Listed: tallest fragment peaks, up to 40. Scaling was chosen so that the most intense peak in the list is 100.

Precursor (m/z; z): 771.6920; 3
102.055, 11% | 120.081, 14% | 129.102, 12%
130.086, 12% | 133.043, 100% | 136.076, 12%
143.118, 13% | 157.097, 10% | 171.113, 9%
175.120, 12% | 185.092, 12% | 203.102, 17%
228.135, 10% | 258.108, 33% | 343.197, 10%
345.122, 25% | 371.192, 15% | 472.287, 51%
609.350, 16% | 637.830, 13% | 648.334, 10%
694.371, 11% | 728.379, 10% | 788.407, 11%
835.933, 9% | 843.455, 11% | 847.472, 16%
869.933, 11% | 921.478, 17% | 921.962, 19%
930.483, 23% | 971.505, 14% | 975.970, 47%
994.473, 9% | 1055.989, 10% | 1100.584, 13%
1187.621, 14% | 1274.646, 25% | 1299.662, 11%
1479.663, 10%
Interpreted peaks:
ion	m/z
immonium F	120.08
immonium C(cam)	133.04
immonium Y	136.08
internal GL-CO	143.12
internal GL	171.11
y1	175.12
b2-H2O	185.09
b2	203.10
y4-NH3 2+	228.14
b3-H2O	345.12
y4	472.29
y5	609.35
y12 2+	637.83
y13 2+	694.37
y15 2+	788.41
y7	843.46
y16 2+	869.93
y8	930.48
y18 2+	975.97
y19 2+	1055.99
y10	1100.58
y11	1187.62
y12	1274.65
Proposed sequence: TTC[+57.0215]PDYGMLSSGLSSFHPLSR
Match probability: 0.99
Modifications: carbamidomethylation on C3 | Formula: C99H153N27O33S2 | Calculated mass: 2312.0566 Da | Intensity explained: 68% | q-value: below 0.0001

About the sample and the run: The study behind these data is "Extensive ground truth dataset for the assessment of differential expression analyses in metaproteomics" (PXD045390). The proteins were cleaved with trypsin. Setup: Orbitrap Exploris 480, HCD.